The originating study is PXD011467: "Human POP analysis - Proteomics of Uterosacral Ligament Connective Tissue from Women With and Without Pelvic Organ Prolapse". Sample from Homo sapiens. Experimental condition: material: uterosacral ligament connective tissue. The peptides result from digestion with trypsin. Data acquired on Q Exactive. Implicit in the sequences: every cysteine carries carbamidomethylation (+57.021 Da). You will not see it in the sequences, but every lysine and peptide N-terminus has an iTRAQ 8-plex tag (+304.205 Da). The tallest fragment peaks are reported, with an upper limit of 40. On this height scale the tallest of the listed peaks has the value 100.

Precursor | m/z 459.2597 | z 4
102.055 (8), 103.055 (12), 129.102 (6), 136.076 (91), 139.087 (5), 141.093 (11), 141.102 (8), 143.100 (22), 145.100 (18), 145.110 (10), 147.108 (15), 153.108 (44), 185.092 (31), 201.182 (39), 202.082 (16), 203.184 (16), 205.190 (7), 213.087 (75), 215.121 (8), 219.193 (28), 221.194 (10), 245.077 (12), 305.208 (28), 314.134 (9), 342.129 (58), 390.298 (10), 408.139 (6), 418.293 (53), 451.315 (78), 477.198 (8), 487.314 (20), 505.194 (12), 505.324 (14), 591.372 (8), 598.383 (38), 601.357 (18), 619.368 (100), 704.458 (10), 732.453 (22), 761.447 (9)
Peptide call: ISNIPDEYFK, probability 99%
Modified residues: only the fixed ones | Calculated mass: 1833.0134 Da | Explained intensity: 72% | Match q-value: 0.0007 | Protein's organism: Homo sapiens | Neutral mass: 1833.010 Da | Order taken from the database: P5-E7
Peaks accounted for: 451.315 [y1 +K]; 598.383 [y2 +F]; 761.447 [y3 +Y]; 418.293 [b1 +I]; 505.324 [b2 +S]; 619.368 [b3 +N]; 732.453 [b4 +I]; 487.314 [b2-H2O]; 601.357 [b3-H2O]; 390.298 [a1]; 591.372 [a3]; 704.458 [a4]; 185.092 [int(PD-CO)]; 202.082 [int(SN)]; 213.087 [int(PD)]; 245.077 [int(DE)]; 342.129 [int(PDE)]; 408.139 [int(DEY)]; 505.194 [int(PDEY)]; 102.055 [imm(E)]; 136.076 [imm(Y)]; 305.208 [tag ion]